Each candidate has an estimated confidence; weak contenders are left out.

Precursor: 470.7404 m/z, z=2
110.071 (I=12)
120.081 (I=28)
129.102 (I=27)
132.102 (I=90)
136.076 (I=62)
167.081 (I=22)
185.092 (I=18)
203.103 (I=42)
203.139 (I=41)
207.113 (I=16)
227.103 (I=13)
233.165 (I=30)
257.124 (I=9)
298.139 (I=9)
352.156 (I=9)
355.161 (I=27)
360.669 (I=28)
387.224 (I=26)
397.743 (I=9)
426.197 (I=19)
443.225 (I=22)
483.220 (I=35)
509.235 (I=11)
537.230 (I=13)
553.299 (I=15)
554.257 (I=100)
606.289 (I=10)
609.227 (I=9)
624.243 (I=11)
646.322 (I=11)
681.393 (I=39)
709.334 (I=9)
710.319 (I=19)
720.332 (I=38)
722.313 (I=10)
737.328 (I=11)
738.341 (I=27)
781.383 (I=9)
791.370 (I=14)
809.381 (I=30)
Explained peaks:
132.10: y1
203.14: y2
387.22: y4
298.14: b3
426.20: b4
554.26: b5
738.34: b7
809.38: b8
537.23: b5-NH3
720.33: b7-H2O
791.37: b8-H2O
781.38: a8
167.08: int PS-H2O
185.09: int PS
227.10: int PE
257.12: int QQ
355.16: int PEQ
483.22: int PEQQ
Possible sequences:
1. APEQQPSAL - 0.99
Modifications: none
Formula: C40H65N11O15
Calculated monoisotopic mass: 939.4662 Da
Protein: Catalase (CAT, P04040)
Location: 411-419
Taxon: Homo sapiens
Precursor neutral mass: 939.466 Da
Residues whose order the peaks leave open: A1-E3, P6-S7

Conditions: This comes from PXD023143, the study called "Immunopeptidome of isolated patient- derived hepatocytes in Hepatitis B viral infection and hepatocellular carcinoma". Material from Homo sapiens was analysed. Sample conditions: extract: HLA-I bound peptides (immunoprecipitation). These are peptides measured without any protease digest. Acquisition details: instrument Orbitrap Fusion Lumos, fragmentation HCD.